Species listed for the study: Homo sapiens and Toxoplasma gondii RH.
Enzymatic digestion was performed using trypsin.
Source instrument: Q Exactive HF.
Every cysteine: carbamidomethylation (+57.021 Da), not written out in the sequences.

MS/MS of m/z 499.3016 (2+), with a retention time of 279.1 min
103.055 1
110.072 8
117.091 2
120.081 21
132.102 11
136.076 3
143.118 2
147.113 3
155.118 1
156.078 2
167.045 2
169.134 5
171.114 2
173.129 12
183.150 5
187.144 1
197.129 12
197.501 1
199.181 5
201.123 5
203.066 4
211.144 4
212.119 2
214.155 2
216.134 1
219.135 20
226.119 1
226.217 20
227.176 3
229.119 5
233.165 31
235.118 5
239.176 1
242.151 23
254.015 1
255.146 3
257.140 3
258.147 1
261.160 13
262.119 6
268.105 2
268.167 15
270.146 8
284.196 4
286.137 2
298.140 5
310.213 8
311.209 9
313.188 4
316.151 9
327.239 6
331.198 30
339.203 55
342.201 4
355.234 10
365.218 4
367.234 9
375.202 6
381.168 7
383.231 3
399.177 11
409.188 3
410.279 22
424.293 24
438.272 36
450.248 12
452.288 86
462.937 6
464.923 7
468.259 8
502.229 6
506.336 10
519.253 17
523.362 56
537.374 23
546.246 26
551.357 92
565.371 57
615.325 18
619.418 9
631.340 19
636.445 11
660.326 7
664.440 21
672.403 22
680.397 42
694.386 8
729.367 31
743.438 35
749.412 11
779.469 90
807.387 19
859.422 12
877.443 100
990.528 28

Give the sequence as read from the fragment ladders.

Precursor (2+) at m/z 499.3016: neutral mass 996.589 Da.

For the b series, read from the N-terminus and start from a proton (1.007):
b2 197.129: +196.122 = a gap that could be P + V
b3 310.213: +113.084 = L/I
b4 367.234: +57.021 = G
b5 438.272: +71.038 = A
b6 551.357: +113.085 = L/I
b7 664.440: +113.083 = L/I
b8 779.469: +115.029 = D
Remaining mass between the last b ion and MH+ - H2O: 200.12 = a gap that could be L/I + S, or T + V

The steps fix <gap 196.122>LGALLD<gap 200.12>, where a mass stands for residues that they leave open. L is written for L/I.

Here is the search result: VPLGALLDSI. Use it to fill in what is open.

Gap 196.122 -> VP (196.121)
Gap 200.12 -> SI (200.116)
Its calculated mass is 996.586 Da, and the precursor gives 996.589.

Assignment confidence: firm, 99%
Peak assignments:
m/z 132.102: y(1)
m/z 219.135: y(2)
m/z 197.129: b(2)
m/z 310.213: b(3)
m/z 367.234: b(4)
m/z 438.272: b(5)
m/z 551.357: b(6)
m/z 664.440: b(7)
m/z 779.469: b(8)
m/z 201.123: y(2)-H2O
m/z 316.151: y(3)-H2O
m/z 169.134: a(2)
m/z 410.279: a(5)
m/z 523.362: a(6)
m/z 636.445: a(7)
m/z 242.151: int(LGA)
m/z 268.167: int(PLG)
m/z 339.203: int(PLGA)
m/z 342.201: int(LLD)
m/z 355.234: int(LGAL)
m/z 452.288: int(PLGAL)
m/z 565.371: int(PLGALL)